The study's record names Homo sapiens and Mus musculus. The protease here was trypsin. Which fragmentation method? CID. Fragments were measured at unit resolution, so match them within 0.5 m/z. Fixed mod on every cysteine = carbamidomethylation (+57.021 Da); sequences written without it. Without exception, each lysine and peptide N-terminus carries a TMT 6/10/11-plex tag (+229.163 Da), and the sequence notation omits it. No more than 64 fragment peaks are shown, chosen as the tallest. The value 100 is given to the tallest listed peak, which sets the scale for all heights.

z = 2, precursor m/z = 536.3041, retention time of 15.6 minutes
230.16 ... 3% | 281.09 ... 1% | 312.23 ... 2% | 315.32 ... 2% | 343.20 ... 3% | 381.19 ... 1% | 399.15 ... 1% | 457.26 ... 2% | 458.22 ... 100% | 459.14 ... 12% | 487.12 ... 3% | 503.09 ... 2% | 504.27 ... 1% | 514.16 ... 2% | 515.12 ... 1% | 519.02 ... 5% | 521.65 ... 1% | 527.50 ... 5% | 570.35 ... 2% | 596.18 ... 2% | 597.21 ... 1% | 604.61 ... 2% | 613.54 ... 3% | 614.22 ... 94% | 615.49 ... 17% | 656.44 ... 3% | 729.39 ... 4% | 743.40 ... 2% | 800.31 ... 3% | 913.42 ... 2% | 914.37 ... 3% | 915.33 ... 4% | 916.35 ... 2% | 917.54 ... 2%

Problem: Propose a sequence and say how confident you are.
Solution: LDPTSGPR - 0.85 or IDPTSGPR - 0.10

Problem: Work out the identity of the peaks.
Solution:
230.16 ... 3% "?" | 281.09 ... 1% "?" | 312.23 ... 2% "?" | 315.32 ... 2% "?" | 343.20 ... 3% "b1+" | 381.19 ... 1% "?" | 399.15 ... 1% "?" | 457.26 ... 2% "?" | 458.22 ... 100% "b2+" | 459.14 ... 12% "b2+ isotope" | 487.12 ... 3% "?" | 503.09 ... 2% "?" | 504.27 ... 1% "?" | 514.16 ... 2% "?" | 515.12 ... 1% "?" | 519.02 ... 5% "?" | 521.65 ... 1% "?" | 527.50 ... 5% "?" | 570.35 ... 2% "?" | 596.18 ... 2% "y6-H2O+" | 597.21 ... 1% "?" | 604.61 ... 2% "?" | 613.54 ... 3% "?" | 614.22 ... 94% "y6+" | 615.49 ... 17% "?" | 656.44 ... 3% "b4+" | 729.39 ... 4% "y7+" | 743.40 ... 2% "b5+" | 800.31 ... 3% "b6+" | 913.42 ... 2% "?" | 914.37 ... 3% "?" | 915.33 ... 4% "?" | 916.35 ... 2% "?" | 917.54 ... 2% "?"